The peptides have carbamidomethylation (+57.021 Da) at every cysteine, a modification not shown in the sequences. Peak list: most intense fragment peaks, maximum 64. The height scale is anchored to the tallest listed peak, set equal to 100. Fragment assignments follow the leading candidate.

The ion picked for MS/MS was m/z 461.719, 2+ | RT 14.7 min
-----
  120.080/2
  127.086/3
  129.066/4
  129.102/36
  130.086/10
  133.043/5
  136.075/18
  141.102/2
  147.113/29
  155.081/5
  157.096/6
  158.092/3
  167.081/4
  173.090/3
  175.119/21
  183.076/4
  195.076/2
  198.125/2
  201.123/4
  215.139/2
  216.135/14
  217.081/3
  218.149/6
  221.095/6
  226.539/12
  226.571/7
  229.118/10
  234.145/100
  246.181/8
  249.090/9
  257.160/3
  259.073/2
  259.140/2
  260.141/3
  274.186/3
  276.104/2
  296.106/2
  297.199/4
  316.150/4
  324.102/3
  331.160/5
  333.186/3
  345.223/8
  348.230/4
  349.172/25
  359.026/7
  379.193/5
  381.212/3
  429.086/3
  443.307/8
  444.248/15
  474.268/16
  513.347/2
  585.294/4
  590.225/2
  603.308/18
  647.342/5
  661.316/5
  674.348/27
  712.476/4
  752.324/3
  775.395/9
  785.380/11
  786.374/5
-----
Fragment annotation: {"y(1) +R": 175.119, "y(2) +V": 274.186, "y(3) +A": 345.223, "y(4) +E": 474.268, "y(5) +E": 603.308, "y(6) +A": 674.348, "y(7) +T": 775.395, "b(2) +M(ox)T": 249.090, "y(1)-NH3": 158.092, "y(2)-NH3": 257.160, "y(5)-H2O": 585.294, "y(7)-H2O(2+)": 379.193, "a(2)": 221.095}
Best hit: M(ox)TAEEAVR, 99%
Modified residues: oxidation on M1; Monoisotopic mass: 921.4226 Da; Share of listed intensity explained: 23%; Organism: Fervidobacterium pennivorans; Neutral mass: 921.423 Da; Order not shown by the fragments: none

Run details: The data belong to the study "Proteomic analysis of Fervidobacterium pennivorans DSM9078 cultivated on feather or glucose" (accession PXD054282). The sample originates from Fervidobacterium pennivorans DSM 9078. Experimental condition: strain: DSM 9078; genome: CP003260. The protein sample was treated with trypsin for digestion. What were the spectra measured on? Orbitrap Exploris 480.